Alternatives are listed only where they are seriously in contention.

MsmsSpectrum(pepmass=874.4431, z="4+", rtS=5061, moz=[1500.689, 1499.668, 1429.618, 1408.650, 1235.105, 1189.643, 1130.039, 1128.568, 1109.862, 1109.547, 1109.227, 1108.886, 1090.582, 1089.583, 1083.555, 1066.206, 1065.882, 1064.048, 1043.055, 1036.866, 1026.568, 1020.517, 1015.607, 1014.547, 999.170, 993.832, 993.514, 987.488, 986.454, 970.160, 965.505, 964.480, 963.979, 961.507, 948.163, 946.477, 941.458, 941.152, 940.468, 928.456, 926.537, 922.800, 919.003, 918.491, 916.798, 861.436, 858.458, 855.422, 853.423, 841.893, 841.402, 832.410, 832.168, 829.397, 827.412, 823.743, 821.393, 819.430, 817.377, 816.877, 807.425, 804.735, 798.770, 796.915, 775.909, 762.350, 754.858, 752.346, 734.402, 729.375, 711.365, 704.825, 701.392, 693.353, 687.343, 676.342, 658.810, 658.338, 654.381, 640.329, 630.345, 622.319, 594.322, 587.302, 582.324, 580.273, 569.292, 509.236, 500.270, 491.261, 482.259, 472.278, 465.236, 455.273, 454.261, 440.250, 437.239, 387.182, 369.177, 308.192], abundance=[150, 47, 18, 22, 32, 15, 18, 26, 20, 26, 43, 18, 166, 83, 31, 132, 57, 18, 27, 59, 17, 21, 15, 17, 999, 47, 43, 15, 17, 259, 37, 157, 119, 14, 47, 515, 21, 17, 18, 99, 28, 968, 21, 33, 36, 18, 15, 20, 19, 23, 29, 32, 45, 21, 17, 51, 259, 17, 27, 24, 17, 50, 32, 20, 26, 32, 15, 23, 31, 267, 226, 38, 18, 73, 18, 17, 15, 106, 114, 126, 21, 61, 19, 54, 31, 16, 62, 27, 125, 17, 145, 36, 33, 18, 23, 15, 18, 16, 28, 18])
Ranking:
1. GLESISAAPSLGGVESLATLPIDTSHGSVSQDDRK: 0.99
Modifications: none
Formula: C147H244N42O56
Mass error: -3.0 ppm
Intensity explained: 69%
Cleavages seen: 15 of 34
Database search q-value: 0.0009
Interpreted peaks: y12++ (658.810), y15++ (821.393), y17++ (928.456), y18++ (963.979), y19++ (1020.517), y23+++ (804.735), y24++ (1235.105), y24+++ (823.743), y25+++ (861.436), y27+++ (922.800), y28+++ (946.477), y29+++ (970.160), y30+++ (999.170), y31+++ (1036.866), y32+++ (1065.882), y33+++ (1108.886), b4+ (387.182), b5+ (500.270), b6+ (587.302), b7+ (658.338), b8+ (729.375), b12+ (1083.555), b4-H2O+ (369.177), b5-H2O+ (482.259), b6-H2O+ (569.292), b7-H2O+ (640.329), b8-H2O+ (711.365), a5+ (472.278), a7+ (630.345), y18++ isotope (964.480), y33+++ isotope (1109.227)

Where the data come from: The protease used was trypsin. The peptide ions were fragmented by CID; the mass spectrometer was LTQ Orbitrap Velos.